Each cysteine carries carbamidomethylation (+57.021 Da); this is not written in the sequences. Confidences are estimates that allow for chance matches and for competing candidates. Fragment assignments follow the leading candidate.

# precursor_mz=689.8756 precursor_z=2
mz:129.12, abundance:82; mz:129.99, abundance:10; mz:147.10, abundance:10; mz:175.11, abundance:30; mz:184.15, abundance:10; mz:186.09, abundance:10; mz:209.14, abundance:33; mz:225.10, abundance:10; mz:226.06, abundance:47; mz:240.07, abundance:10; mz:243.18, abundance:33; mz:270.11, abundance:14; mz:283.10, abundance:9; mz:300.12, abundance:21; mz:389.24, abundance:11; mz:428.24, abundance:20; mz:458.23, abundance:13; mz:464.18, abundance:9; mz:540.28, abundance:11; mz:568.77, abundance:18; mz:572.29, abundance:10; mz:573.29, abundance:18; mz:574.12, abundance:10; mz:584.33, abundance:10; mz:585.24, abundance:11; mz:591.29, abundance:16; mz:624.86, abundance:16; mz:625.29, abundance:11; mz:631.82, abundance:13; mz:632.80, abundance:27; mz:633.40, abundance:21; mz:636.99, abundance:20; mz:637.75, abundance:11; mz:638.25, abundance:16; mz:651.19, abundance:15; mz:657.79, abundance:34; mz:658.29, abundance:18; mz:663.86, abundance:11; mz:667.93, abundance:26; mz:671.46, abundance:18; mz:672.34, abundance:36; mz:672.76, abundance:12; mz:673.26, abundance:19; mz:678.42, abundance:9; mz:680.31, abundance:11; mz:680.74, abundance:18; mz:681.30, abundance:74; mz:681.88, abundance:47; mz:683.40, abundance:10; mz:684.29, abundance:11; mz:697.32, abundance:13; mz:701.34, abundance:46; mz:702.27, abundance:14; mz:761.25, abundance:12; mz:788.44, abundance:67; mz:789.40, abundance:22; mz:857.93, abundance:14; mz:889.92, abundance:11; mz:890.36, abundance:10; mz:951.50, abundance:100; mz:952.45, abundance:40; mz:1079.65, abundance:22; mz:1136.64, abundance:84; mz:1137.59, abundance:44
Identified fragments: 175.11 [y(1) +R], 701.34 [y(6)], 788.44 [y(7) +S], 951.50 [y(8) +Y], 1079.65 [y(9) +K], 540.28 [y(9)++], 1136.64 [y(10) +G], 568.77 [y(10)++], 243.18 [b(2) +NK], 300.12 [b(3) +G], 428.24 [b(4) +K], 591.29 [b(5) +Y], 678.42 [b(6) +S], 683.40 [y(6)-H2O], 225.10 [b(2)-H2O], 226.06 [b(2)-NH3], 283.10 [b(3)-NH3], 573.29 [b(5)-H2O], 681.30 [p-H2O++], 702.27 [y(6) iso1], 789.40 [y(7) iso1], 952.45 [y(8) iso1], 1137.59 [y(10) iso1]
Candidate sequences:
1) NKGKYSPTVQTR, 99%
PTMs: none
Molecular formula: C59H99N19O19
Calculated mass: 1377.7365 Da
Mass error: +0.1 ppm
Share of listed intensity explained: 51%
Cleavages seen: 6 of 11
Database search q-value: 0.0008
Observed mass: 1377.737 Da
Residues whose order the peaks leave open: N1-K2, P7-T11

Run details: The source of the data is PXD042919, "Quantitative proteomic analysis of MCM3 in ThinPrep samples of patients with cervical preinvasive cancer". In terms of species, the sample is from Homo sapiens. Pilot clinical proteomics study testing whether proteins measured in residual ThinPrep cervical cytology samples (notably MCM3 and EVPL) can discriminate women with no lesion (NILM), ASC-US and low-grade lesion or worse (≥LSIL). These runs are the label-free DDA shotgun analyses of individual patient ThinPrep samples, measured in monthly batches on two Orbitrap instruments; targeted PRM was used for quantification. Sample details: material: cervical cytology cells (ThinPrep liquid-based sample); method: Orbitrap Fusion Lumos, DDA. The protease here was trypsin. Fragment tolerance: 0.5 m/z.